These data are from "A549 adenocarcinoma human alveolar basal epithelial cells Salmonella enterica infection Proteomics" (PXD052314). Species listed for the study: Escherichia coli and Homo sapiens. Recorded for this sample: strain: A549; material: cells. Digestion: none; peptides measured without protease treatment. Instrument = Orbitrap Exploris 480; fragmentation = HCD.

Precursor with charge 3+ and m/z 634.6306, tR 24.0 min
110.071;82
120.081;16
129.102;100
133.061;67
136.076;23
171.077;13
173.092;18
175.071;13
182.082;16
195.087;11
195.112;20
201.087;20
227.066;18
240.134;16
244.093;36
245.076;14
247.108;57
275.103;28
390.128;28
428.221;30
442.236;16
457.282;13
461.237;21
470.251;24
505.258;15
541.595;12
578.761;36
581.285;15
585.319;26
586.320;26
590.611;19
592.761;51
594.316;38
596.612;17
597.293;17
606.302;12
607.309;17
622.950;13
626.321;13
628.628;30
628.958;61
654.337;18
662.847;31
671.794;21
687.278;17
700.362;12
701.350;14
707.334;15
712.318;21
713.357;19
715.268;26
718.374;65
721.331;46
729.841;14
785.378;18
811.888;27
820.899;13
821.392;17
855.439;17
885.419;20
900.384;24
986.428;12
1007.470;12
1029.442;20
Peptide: (pyro)-QYDSTHGKFHGTVKAEN - high, 99%
Precursor error: -0.2 ppm
Explained intensity: 66%
Bond coverage: 12 of 16
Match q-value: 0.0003
Taxon: Homo sapiens
Precursor neutral mass: 1900.870 Da
Order taken from the database: Q1-Y2, S4-T5, G7-K8, G11-T12
Annotation:
110.071 imm(H)
120.081 imm(F)
133.061 y1
136.076 imm(Y)
173.092 internal-AE-CO
195.087 internal-HG
201.087 internal-AE
244.093 y2-H2O
245.076 y2-NH3
247.108 a2
275.103 b2
390.128 b3
428.221 y8^2+
461.237 y4
470.251 internal-HGKF
592.761 b10^2+
594.316 y11^2+
628.628 precursor-H2O^3+
628.958 precursor-NH3^3+
654.337 y12-NH3^2+
662.847 y12^2+
671.794 b12^2+
687.278 a6
700.362 y7-H2O
701.350 y7-NH3
712.318 b13-H2O^2+
715.268 b6
718.374 y7
721.331 b13^2+
785.378 b14^2+
811.888 b15-H2O^2+
820.899 b15^2+
855.439 y8
885.419 b16^2+
900.384 b8
1029.442 b9-H2O